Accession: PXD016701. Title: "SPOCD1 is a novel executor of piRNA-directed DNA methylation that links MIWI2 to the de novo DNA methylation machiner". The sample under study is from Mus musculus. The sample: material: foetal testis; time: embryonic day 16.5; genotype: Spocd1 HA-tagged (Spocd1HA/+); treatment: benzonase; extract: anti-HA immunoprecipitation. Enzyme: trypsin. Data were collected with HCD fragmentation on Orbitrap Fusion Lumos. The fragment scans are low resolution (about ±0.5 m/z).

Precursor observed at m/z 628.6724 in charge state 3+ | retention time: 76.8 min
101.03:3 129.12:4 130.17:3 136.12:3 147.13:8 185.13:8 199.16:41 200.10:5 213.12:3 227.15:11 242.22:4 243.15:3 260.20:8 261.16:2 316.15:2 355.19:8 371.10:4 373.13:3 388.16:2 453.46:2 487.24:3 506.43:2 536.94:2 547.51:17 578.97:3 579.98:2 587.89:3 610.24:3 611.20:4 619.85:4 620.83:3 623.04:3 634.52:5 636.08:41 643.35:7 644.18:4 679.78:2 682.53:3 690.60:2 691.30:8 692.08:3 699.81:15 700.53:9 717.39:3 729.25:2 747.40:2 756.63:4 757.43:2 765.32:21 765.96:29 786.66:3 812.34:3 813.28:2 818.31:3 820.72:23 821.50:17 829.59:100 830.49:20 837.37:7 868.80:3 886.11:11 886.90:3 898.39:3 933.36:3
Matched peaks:
y1-H2O 129.12
y1 147.13
a2 199.16
b2 227.15
y2-H2O 242.22
y2 260.20
y3 373.13
y4 487.24
y14-H2O^3 547.51
y11^2 636.08
y12^2 or b12^2 699.81
y6 717.39
y13^2 765.32
y14-H2O^2 or y14-NH3^2 820.72
y14^2 829.59
y15^2 886.11
Likeliest peptide: LIQMQPNRDATENLIK (confident, 99%)
Elemental formula: C80H138N24O26S
Monoisotopic mass: 1882.9935 Da
Precursor mass error: +1.0 ppm
Matched intensity: 58%
Protein match: Testis-expressed protein 10 (Tex10, Q3URQ0)
Protein positions: 488-503